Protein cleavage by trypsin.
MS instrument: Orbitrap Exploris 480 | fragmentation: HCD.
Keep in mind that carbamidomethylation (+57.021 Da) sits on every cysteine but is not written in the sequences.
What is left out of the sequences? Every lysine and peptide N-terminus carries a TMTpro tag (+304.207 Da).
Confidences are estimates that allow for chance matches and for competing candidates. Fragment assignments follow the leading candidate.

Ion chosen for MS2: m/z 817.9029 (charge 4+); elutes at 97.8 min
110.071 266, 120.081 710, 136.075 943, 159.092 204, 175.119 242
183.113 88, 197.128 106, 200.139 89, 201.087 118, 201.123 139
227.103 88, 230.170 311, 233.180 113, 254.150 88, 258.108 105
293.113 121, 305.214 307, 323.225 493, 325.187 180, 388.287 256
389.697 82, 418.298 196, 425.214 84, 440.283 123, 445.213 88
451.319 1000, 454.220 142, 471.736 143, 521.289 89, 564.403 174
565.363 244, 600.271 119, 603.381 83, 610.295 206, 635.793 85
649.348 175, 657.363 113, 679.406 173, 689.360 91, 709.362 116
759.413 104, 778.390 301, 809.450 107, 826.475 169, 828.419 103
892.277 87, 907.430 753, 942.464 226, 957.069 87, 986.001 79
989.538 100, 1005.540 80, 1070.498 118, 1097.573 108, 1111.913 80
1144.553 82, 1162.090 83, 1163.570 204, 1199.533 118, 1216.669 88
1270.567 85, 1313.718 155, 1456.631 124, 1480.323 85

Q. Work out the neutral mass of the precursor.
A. First m/z − 1.00728, then × 4: 3267.582 Da.

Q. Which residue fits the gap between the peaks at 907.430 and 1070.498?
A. The two peaks differ by 163.068; this matches tyrosine (Y), residue mass 163.063.

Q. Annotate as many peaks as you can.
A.
451.319 y1+ +K
565.363 y2+ +N
679.406 y3+ +N
826.475 y4+ +F
989.538 y5+ +Y
1216.669 y7+ +VQ
1313.718 y8+ +P
657.363 y8++
521.289 b2+ +SE
649.348 b3+ +Q
778.390 b4+ +E
907.430 b5+ +E
1070.498 b6+ +Y
1199.533 b7+ +E
1270.567 b8+ +A
1456.631 b10+ +EG
809.450 y4-NH3+
197.128 internal-PV
201.087 internal-EA
227.103 internal-EP
258.108 internal-EQ
293.113 internal-EY
325.187 internal-PVQ
120.081 imm F
136.075 imm Y
159.092 imm W
305.214 cleaved tag

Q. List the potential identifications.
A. SEQEEYEAEGIAWEPVQYFNNK [99%]